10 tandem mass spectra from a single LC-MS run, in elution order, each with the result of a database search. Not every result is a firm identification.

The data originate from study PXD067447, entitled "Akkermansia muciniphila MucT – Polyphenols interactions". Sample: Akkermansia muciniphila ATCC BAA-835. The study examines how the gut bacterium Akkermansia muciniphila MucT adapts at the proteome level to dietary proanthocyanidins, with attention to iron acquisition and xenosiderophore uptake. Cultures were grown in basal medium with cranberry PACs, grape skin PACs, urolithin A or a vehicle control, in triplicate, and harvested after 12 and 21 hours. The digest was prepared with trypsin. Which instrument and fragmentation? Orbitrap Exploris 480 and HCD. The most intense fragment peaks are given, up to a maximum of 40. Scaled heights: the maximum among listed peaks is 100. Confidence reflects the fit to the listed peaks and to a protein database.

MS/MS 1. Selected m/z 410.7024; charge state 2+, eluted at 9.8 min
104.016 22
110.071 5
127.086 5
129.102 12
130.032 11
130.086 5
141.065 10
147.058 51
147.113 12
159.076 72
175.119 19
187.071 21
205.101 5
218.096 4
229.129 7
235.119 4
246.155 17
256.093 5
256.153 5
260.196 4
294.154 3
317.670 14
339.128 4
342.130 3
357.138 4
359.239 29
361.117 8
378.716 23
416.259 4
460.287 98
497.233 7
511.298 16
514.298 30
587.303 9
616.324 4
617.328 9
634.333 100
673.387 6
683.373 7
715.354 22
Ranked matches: not identified

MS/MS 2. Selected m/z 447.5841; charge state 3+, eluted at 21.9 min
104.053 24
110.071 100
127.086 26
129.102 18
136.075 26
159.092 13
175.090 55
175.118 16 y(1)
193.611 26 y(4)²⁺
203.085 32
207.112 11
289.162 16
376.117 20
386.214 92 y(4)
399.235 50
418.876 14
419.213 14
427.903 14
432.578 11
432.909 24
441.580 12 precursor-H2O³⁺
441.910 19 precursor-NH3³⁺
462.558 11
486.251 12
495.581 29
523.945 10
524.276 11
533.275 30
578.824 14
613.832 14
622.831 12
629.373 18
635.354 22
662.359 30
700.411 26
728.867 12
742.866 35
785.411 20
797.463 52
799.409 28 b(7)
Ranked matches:
#1 IARQQCVRGGPR (25%)

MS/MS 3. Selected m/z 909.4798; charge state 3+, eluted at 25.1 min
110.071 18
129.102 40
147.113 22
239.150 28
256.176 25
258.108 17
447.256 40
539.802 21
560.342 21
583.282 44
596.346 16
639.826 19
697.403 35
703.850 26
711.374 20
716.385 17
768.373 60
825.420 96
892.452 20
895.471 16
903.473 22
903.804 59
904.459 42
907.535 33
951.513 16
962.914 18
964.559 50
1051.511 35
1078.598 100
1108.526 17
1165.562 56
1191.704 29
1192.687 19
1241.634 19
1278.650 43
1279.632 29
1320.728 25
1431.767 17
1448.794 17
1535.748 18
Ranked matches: no reliable match

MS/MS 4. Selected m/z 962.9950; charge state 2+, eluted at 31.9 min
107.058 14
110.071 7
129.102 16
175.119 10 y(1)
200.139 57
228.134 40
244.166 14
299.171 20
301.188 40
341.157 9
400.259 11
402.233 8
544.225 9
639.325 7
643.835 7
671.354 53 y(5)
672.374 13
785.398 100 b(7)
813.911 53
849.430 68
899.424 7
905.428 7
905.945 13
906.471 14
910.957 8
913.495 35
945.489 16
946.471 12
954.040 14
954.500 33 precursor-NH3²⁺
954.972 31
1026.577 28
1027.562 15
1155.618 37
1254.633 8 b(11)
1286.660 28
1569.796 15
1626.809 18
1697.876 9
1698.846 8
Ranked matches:
#1 DKNEARAELNLPQDRR (30%)

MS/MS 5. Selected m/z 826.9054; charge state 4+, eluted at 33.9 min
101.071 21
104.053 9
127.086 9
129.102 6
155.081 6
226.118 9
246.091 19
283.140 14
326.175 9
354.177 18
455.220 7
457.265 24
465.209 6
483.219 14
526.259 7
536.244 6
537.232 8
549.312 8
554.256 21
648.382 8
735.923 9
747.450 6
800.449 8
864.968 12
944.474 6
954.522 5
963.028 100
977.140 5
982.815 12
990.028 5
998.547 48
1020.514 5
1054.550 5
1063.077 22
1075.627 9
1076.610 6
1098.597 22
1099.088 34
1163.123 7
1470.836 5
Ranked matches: not identified
A peptide near this m/z would explain some peaks: GPQAEAPVEEGPQLAEKVVFINR, 3+, precursor 826.77. Ions: 155.081 b(2) | 283.140 b(3) | 354.177 b(4) | 483.219 b(5) | 549.312 y(4) | 554.256 b(6) | 648.382 y(5) | 747.450 y(6) | 1075.627 y(9) | 1470.836 y(13)

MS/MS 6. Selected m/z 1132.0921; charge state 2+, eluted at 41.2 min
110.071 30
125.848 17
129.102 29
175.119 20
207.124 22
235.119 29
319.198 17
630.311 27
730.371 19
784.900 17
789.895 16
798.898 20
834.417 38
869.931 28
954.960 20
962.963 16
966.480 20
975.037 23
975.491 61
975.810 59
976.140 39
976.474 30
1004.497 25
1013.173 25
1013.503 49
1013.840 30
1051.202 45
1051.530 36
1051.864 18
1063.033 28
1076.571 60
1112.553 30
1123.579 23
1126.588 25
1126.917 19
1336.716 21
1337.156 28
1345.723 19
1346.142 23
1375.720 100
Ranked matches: not identified

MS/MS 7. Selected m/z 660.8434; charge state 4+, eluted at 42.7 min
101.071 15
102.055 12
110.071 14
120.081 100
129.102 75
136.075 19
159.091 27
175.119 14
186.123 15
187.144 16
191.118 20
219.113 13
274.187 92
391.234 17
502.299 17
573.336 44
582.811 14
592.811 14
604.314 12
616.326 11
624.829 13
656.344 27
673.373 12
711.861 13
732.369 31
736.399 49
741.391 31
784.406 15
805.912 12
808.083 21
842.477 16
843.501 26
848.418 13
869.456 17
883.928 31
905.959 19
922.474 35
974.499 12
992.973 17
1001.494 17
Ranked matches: not identified

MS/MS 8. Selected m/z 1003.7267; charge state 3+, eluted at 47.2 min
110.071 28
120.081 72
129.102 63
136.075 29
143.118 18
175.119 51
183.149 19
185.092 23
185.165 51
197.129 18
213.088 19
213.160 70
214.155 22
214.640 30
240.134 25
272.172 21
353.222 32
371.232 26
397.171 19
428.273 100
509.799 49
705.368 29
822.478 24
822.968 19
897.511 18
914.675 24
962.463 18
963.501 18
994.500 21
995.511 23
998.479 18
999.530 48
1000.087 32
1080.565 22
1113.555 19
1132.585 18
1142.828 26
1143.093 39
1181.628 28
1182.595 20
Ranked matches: no peptide assigned

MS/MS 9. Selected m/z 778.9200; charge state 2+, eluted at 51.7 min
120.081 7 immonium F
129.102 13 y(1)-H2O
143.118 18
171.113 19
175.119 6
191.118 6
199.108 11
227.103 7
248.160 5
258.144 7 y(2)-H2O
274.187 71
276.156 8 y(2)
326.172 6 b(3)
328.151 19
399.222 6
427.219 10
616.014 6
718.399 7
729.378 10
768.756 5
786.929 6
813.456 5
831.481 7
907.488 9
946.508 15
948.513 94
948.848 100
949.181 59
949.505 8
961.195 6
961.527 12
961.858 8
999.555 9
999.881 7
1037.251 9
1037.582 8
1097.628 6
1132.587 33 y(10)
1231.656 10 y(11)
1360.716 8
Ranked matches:
#1 DIPVITNPAVFNEK (55%)

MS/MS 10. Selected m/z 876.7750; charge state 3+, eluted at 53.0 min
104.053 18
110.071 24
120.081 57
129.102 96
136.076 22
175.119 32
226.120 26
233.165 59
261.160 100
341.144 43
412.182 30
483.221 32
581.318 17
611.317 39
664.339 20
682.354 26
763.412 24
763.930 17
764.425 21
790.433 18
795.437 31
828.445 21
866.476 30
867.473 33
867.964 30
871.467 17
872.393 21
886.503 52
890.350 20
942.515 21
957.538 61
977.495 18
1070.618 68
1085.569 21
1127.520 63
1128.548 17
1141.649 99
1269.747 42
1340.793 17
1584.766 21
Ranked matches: no peptide assigned